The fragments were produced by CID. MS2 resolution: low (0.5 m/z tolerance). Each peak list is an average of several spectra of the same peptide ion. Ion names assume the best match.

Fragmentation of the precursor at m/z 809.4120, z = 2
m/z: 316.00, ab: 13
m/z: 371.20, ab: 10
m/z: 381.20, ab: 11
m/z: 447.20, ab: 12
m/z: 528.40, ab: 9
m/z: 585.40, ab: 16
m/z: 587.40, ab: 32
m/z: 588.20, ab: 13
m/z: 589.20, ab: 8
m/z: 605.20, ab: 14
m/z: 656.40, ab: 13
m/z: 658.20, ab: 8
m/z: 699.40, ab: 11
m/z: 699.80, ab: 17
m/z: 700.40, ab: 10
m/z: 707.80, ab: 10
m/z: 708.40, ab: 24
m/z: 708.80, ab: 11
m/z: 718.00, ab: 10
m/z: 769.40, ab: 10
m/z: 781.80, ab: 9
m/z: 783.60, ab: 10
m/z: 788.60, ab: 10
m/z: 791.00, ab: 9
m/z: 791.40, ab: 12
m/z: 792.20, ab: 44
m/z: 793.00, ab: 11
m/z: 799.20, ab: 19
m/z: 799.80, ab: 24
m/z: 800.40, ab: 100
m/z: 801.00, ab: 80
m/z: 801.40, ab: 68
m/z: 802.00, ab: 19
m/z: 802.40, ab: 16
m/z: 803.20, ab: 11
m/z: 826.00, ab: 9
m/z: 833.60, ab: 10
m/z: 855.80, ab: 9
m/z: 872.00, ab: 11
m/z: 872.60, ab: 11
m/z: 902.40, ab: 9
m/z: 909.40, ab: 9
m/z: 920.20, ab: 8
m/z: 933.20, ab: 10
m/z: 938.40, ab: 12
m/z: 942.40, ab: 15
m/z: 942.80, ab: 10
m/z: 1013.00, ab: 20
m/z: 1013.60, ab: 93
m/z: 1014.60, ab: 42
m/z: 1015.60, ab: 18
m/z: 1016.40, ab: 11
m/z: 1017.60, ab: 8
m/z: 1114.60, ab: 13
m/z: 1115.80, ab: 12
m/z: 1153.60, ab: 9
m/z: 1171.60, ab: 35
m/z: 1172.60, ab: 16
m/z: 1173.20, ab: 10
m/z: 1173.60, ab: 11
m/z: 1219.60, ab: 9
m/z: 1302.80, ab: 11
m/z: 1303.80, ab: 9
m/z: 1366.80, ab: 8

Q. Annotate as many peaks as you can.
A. 316.00 b3+; 381.20 y3+; 447.20 b4+; 528.40 y4+; 585.40 y5+; 587.40 b6-H2O+; 605.20 b6+; 656.40 y6+; 708.40 y13++; 769.40 y7+; 800.40 parent-H2O++; 1013.60 y9+; 1014.60 y9+ M+1; 1114.60 y10+; 1153.60 y11-H2O+; 1171.60 y11+; 1172.60 y11+ M+1; 1219.60 b12-H2O+; 1302.80 y12+; 1303.80 y12+ M+1; 1366.80 b13-H2O+

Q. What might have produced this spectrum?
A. {"MALMGTPFLAGFFSK": 0.99}

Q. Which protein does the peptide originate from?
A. NADH-ubiquinone oxidoreductase chain 5 (mt-nd5, Q9MIY0), residues 379 to 393.

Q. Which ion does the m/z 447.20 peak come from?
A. The peak at m/z 447.20 belongs to b4+, i.e. the first 4 residues (MALM), charge 1+.